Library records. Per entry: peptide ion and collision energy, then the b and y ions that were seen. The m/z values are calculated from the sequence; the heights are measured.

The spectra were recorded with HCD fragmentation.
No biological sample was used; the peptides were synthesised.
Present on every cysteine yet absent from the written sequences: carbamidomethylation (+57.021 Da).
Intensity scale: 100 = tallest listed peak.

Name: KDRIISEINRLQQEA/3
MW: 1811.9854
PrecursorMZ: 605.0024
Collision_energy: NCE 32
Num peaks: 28
219.098 4 y2
244.129 1 b2
257.161 1 b4++
313.703 6 b5++
347.156 4 y3
357.219 3 b6++
400.230 3 b3
421.740 16 b7++
475.215 1 y4
478.282 9 b8++
513.314 2 b4
535.304 2 b9++
613.354 33 b10++
626.398 6 b5
669.896 18 b11++
713.430 2 b6
733.926 100 b12++
744.400 3 y6
785.439 1 y13++
797.955 68 b13++
842.473 19 b7
842.952 5 y14++
858.443 15 y7
862.476 23 b14++
955.557 2 b8
971.527 4 y8
1100.569 1 y9
1187.601 1 y10

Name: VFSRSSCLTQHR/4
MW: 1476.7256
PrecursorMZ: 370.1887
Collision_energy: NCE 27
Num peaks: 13
156.593 2 y2++
175.119 29 y1
247.144 2 b2
271.146 13 y4++
312.178 34 y2
327.688 2 y5++
411.204 33 y10+++
440.236 62 y3
460.226 60 y11+++
541.284 100 y4
572.786 6 y9++
616.302 35 y10++
654.368 21 y5

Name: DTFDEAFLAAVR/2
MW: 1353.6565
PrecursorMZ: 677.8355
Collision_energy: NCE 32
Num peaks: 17
175.119 22 y1
217.082 37 b2
274.187 10 y2
345.224 26 y3
364.150 11 b3
416.262 50 y4
479.177 11 b4
529.346 53 y5
608.220 6 b5
676.414 99 y6
679.257 6 b6
747.451 100 y7
826.325 3 b7
876.494 68 y8
939.409 2 b8
991.521 100 y9
1138.589 37 y10

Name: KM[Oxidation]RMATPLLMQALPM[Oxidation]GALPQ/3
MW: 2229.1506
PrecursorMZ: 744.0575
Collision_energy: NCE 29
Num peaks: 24
147.076 15 y1
244.129 100 y2
357.213 4 y3
473.254 1 b8++
529.796 2 b9++
595.316 2 b10++
634.316 1 b5
659.346 3 b11++
694.864 8 b12++
729.360 3 y7
735.364 1 b6
751.406 11 b13++
799.933 1 b14++
832.417 1 b7
842.444 1 y8
873.450 1 b15++
901.961 3 b16++
937.480 12 b17++
945.501 1 b8
994.022 14 b18++
1058.585 1 b9
1189.625 1 b10
1317.684 1 b11
1501.805 8 b13

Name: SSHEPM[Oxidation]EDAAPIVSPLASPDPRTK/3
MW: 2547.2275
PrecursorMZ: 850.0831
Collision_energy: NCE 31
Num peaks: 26
147.113 7 y1
312.130 4 b3
441.173 20 b4
465.169 5 b8++
500.687 7 b9++
501.314 100 y4
536.206 13 b10++
541.304 18 y10++
584.732 22 b11++
584.820 13 y11++
641.274 5 b12++
690.809 3 b13++
713.394 11 y6
739.422 8 y14++
800.426 18 y7
871.463 16 y8
984.547 4 y9
1000.368 8 b9
1054.538 13 y20++
1071.405 47 b10
1081.600 47 y10
1168.632 25 y11
1267.700 10 y12
1281.542 13 b12
1380.610 5 b13
1477.837 8 y14